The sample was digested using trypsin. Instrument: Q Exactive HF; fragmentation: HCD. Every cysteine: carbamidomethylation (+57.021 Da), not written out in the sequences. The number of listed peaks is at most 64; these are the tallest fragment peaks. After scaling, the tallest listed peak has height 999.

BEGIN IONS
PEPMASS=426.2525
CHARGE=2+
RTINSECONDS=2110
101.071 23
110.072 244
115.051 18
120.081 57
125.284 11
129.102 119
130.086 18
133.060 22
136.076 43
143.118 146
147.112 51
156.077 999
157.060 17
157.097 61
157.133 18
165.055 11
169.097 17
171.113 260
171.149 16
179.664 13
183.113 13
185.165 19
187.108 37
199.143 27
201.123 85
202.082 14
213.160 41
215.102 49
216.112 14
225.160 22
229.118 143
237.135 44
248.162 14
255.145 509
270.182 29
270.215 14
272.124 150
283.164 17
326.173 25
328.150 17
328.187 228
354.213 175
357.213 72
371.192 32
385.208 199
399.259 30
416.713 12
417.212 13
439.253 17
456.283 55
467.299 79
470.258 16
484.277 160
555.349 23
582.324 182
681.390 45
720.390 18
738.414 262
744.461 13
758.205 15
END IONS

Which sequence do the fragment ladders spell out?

At charge 2+, a precursor m/z of 426.2525 gives a neutral mass of 850.490 Da.

y ladder, read from the C-terminal end, beginning with water plus a proton (19.018):
y1 156.077: +137.059 = H
y2 255.145: +99.068 = V
y3 354.213: +99.068 = V
y4 467.299: +113.086 = L/I
y5 582.324: +115.025 = D
y6 681.390: +99.066 = V
y7 738.414: +57.024 = G
From: last y ion; to: whole peptide (MH+); difference: 113.08 = L/I

The b ions, taken from the N-terminus, build up from a proton (1.007):
b2 171.113: +170.106 = perhaps A + V, or G + L/I (order unknown)
b3 270.182: +99.069 = V
b4 385.208: +115.026 = D

The spectrum is assigned to LGVDIVVH, calculated mass 850.491 Da. Caveat: nothing in these steps tells L from I.

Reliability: confident, 99%
Fragment matches: imm(H) = 110.072, int GV-CO = 129.102, a2 = 143.118, y1 = 156.077, int GV = 157.097, b2 = 171.113, int VV-CO = 171.149, int IV-CO = 185.165, int VD-CO = 187.108, int VV = 199.143, int DI-CO = 201.123, int IV = 213.160, int VD = 215.102, int DI = 229.118, y2-H2O = 237.135, y2 = 255.145, b3 = 270.182, int GVD = 272.124, int VDI = 328.187, y3 = 354.213, a4 = 357.213, b4 = 385.208, y4 = 467.299, y5 = 582.324, y6 = 681.390, y7 = 738.414